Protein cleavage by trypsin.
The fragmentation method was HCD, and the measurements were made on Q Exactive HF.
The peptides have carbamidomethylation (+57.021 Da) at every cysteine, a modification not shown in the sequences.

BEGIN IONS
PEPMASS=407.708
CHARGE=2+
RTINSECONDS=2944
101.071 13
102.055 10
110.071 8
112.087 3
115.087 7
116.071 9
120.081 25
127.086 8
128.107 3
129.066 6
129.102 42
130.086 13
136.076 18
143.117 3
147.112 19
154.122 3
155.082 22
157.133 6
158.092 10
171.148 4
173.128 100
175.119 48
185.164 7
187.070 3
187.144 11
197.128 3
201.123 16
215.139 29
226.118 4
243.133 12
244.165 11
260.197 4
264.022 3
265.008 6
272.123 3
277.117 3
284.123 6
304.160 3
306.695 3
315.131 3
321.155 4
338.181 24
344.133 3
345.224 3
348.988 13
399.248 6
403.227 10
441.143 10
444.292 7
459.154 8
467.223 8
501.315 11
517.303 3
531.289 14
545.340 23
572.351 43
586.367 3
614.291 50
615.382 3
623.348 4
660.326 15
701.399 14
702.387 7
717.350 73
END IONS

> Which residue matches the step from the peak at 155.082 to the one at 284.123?
The distance between the peaks is 129.041, which fits the residue mass of glutamate (E), 129.043.

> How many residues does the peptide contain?
Peptide length = 7 residues.

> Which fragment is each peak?
Q immonium 101.071
E immonium 102.055
R-NH3 immonium 112.087
a2 127.086
b2 155.082
y1-NH3 158.092
y1 175.119
b3 284.123
y2 304.160
internal GEQ 315.131
y3 403.227
y4 531.289
y5 660.326
y6 717.350

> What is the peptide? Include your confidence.
1) PGEQVER	90%

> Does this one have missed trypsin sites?
Missed sites: 0.